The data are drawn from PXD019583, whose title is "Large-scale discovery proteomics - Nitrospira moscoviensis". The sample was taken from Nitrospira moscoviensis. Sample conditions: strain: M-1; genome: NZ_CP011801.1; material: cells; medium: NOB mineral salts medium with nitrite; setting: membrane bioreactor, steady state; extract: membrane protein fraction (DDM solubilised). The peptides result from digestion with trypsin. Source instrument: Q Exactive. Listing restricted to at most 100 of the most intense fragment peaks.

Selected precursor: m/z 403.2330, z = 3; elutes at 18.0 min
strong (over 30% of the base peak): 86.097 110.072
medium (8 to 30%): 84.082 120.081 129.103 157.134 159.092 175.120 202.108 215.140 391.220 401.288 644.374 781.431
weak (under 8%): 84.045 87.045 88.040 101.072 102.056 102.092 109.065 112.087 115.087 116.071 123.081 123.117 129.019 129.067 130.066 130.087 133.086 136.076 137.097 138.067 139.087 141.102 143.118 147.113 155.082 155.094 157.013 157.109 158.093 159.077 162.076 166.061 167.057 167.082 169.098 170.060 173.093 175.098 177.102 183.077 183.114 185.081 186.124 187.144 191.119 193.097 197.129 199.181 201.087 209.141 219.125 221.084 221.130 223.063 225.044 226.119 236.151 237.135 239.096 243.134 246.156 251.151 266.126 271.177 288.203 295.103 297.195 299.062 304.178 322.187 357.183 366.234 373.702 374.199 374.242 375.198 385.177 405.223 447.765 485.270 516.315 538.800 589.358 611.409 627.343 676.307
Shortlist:
1) LEAIHQDLLR	0.99
Mods: none; Formula: C53H90N16O16; Backbone bonds with an ion: 8 of 9; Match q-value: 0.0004; Species: Nitrospira moscoviensis; Order taken from the database: L1-E2
Peak labels: 175.12 [y1], 288.20 [y2], 401.29 [y3], 516.32 [y4], 644.37 [y5], 781.43 [y6], 391.22 [y6²⁺], 447.77 [y7²⁺], 243.13 [b2], 157.11 [y1-H2O], 158.09 [y1-NH3], 271.18 [y2-NH3], 627.34 [y5-NH3], 538.80 [y9-H2O²⁺], 215.14 [a2], 173.09 [internal EA-CO], 183.08 [internal EA-H2O], 201.09 [internal EA], 251.15 [internal IH], 266.13 [internal HQ], 322.19 [internal AIH], 84.05 [imm E-H2O], 86.10 [imm L/I], 88.04 [imm D], 101.07 [imm Q], 102.06 [imm E], 110.07 [imm H], 112.09 [imm R-NH3]